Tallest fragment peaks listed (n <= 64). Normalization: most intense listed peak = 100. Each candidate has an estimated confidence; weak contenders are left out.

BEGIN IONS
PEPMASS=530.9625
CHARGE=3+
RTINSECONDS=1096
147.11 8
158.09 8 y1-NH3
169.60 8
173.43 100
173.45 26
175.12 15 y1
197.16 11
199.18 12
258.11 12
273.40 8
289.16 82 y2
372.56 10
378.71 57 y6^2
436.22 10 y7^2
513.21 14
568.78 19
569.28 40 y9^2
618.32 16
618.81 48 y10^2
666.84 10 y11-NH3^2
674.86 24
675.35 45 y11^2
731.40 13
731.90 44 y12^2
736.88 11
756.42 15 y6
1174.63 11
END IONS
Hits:
1. KLIVHEN[+0.9840]VRPDNR - 0.99
Calculated mass: 1589.8638 Da; Error: +1.2 ppm; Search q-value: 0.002; Protein match: Polyribonucleotide nucleotidyltransferase (pnp, Q18BI4); Taxon: Clostridioides difficile

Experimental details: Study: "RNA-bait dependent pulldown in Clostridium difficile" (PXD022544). Source organism: Clostridioides difficile 630. Sample conditions: strain: 630; material: cell lysate; extract: RNA-bait pull-down eluate (streptavidin beads). Peptides were produced with trypsin as the protease. Setup: Orbitrap Fusion, HCD.